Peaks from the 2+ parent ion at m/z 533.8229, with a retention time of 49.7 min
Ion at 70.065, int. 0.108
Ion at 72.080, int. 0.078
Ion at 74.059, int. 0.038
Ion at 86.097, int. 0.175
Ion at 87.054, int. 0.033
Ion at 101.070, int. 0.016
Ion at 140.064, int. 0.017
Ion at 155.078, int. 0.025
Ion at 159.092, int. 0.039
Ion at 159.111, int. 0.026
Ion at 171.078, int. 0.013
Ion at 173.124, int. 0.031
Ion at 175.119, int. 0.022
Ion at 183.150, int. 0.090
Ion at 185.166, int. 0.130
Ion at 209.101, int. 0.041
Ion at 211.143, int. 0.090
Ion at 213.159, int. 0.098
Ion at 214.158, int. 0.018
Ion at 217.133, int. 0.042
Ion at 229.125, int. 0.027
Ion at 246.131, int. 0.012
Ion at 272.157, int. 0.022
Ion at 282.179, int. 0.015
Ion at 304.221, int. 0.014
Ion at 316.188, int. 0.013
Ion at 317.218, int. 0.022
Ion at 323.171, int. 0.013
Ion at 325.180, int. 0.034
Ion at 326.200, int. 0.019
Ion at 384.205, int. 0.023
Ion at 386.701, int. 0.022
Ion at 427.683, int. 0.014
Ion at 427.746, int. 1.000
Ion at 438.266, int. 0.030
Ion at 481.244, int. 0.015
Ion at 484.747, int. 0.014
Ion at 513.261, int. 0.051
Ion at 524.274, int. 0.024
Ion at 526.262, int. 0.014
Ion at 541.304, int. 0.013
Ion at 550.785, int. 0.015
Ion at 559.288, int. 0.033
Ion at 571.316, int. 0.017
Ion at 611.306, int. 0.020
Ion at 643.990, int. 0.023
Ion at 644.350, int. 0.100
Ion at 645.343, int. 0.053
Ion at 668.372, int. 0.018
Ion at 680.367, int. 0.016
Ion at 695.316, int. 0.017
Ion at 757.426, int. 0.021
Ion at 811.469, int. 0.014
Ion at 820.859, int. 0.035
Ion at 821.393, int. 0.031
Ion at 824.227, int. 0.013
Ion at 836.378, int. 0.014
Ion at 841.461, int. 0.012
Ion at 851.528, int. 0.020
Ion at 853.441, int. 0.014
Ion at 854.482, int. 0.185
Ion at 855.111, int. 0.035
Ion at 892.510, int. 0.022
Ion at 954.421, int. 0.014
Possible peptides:
1. LVPINLQNR (prob. 85%)
2. another sequence or form (prob. 15%)
Modifications: none
Molecular formula: C47H83N15O13
Calculated monoisotopic mass: 1065.6295 Da
Precursor mass error: +1.7 ppm
Bond coverage: 4 of 8
Precursor neutral mass: 1065.631 Da
Order not shown by the fragments: L1-V2, N5-N8
Peak annotations: 70.07 (imm. P) | 72.08 (imm. V) | 86.10 (imm. L/I) | 101.07 (imm. Q) | 175.12 (y1) | 183.15 (int. PI-CO) | 185.17 (a2) | 211.14 (int. PI) | 213.16 (b2) | 427.75 (y7++) | 644.35 (y5) | 680.37 (int. PINLQN) | 757.43 (y6) | 854.48 (y7) | 892.51 (b8)

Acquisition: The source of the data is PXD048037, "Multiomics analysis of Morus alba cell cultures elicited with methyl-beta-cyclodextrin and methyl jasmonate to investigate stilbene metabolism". Sample from Morus alba. Sample details: material: suspension culture cells; extract: total protein, phenol extraction, tryptic digest. The protease used was trypsin. These are CID spectra acquired on 6550 iFunnel Q-TOF LC/MS.